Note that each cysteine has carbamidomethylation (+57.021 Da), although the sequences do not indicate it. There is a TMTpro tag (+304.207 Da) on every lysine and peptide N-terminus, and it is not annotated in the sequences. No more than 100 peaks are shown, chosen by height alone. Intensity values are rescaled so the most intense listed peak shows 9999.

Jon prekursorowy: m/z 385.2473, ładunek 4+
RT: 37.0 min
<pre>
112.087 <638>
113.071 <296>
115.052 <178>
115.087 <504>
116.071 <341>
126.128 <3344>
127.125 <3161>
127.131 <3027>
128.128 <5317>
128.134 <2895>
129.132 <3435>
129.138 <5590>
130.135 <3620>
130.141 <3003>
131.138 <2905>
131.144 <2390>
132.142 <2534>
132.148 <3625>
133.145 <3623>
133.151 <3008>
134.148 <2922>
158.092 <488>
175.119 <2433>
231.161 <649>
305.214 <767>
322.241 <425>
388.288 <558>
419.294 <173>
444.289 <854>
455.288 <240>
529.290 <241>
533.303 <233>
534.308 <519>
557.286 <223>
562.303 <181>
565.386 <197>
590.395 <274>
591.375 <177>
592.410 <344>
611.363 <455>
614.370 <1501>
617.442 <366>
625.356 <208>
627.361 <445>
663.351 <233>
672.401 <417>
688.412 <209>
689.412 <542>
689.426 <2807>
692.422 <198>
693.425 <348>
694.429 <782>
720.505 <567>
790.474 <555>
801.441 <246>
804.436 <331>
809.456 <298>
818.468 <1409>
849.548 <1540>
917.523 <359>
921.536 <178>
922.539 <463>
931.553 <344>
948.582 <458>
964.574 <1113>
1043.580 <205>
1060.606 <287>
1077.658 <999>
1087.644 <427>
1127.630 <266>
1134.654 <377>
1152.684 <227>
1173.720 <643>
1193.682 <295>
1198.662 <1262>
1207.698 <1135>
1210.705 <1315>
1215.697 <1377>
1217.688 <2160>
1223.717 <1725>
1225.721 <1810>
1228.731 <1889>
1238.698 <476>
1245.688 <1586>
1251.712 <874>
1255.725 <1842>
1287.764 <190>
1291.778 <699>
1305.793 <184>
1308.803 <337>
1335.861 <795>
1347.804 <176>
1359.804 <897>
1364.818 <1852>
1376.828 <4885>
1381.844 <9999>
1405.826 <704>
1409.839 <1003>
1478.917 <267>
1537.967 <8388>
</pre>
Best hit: RLDELKR (99%)
Molecular formula: C55[13C]14H122N16[15N]4O18
Calculated monoisotopic mass: 1536.9597 Da
Error: +0.3 ppm
Intensity explained: 59%
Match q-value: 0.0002
Order not fixed by the main ion series: none
Annotation:
- Imm-R-17, 112.087
- reporter ion, 126.128
- reporter ion, 127.125
- reporter ion, 127.131
- reporter ion, 128.128
- reporter ion, 128.134
- reporter ion, 129.132
- reporter ion, 129.138
- reporter ion, 130.135
- reporter ion, 130.141
- reporter ion, 131.138
- reporter ion, 131.144
- reporter ion, 132.142
- reporter ion, 132.148
- reporter ion, 133.145
- reporter ion, 133.151
- reporter ion, 134.148
- y1-17, 158.092
- y1, 175.119
- b1^2+, 231.161
- intact tag, 305.214
- b6^3+, 455.288
- y2-17, 590.395
- b3-17, 672.401
- b3, 689.426
- y3, 720.505
- a4, 790.474
- b4-17, 801.441
- b4, 818.468
- y4, 849.548
- b5, 931.553
- y5, 964.574
- y6, 1077.658
- parent, 1537.967

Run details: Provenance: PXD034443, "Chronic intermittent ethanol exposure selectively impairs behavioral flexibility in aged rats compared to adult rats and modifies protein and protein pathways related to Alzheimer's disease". Taxonomy: Rattus norvegicus. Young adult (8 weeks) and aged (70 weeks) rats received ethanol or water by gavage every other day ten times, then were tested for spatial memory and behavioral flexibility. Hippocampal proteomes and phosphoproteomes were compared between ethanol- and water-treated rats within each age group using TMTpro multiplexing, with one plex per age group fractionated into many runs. Protease used: trypsin. The spectra were recorded on Q Exactive HF.